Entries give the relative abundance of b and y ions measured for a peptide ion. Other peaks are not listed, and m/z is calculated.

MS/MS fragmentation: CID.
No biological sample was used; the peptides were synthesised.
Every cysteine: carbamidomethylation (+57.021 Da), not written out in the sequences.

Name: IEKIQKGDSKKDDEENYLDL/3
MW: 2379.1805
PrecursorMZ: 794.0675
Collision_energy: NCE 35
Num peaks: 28
243.134 2 b2
247.129 5 y2
456.761 5 b8^2
484.313 3 b4
523.276 2 y4
564.325 3 b10^2
612.372 3 b5
627.280 2 y10^2
628.372 3 b11^2
637.319 2 y5
685.886 10 b12^2
691.328 5 y11^2
734.844 14 y12^2
740.466 12 b6
743.399 16 b13^2
766.362 5 y6
807.920 5 b14^2
872.442 14 b15^2
884.915 3 y15^2
895.404 3 y7
912.515 14 b8
929.463 19 b16^2
1005.487 9 y17^2
1010.995 52 b17^2
1067.537 100 b18^2
1069.534 21 y18^2
1125.458 28 y9
1134.056 5 y19^2